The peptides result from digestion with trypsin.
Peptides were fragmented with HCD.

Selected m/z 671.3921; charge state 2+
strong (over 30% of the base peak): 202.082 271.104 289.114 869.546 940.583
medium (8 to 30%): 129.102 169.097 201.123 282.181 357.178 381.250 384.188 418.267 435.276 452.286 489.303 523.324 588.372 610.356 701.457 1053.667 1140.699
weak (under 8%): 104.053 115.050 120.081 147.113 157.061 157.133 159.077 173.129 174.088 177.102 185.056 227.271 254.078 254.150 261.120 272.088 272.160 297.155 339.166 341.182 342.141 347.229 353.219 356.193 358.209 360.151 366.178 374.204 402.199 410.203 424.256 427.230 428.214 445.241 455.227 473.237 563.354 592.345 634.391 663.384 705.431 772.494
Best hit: SNSLAPAIVAASIK
Estimated probability: 0.50
Alternative assignments: SNSLAPAIVAASLK [0.50]
I/L variants: identical fragment masses.
Peak assignments, taking the likeliest candidate: 869.546 y9, 271.104 b3-H2O, 202.082 b2, 940.583 y10, 289.114 b3, 384.188 b4-H2O, 489.303 y5, 282.181 LAP internal, 588.372 y6, 523.324 PAIVAA internal, 435.276 y9 2+, 452.286 PAIVA internal, 381.250 PAIV internal, 201.123 SL internal, 418.267 y4, 129.102 y1-H2O, 169.097 AP internal, 1053.667 y11, 1140.699 y12, 701.457 y7, 772.494 y8, 173.129 SL-CO internal, 473.237 b5, 455.227 b5-H2O, 174.088 a2, 347.229 y3, 272.088 b3-NH3, 185.056 b2-NH3, 445.241 a5, 402.199 b4, 254.150 SLA-H2O internal, 353.219 LAPA internal, 272.160 SLA internal, 147.113 y1, 261.120 a3, 159.077 AS internal, 374.204 a4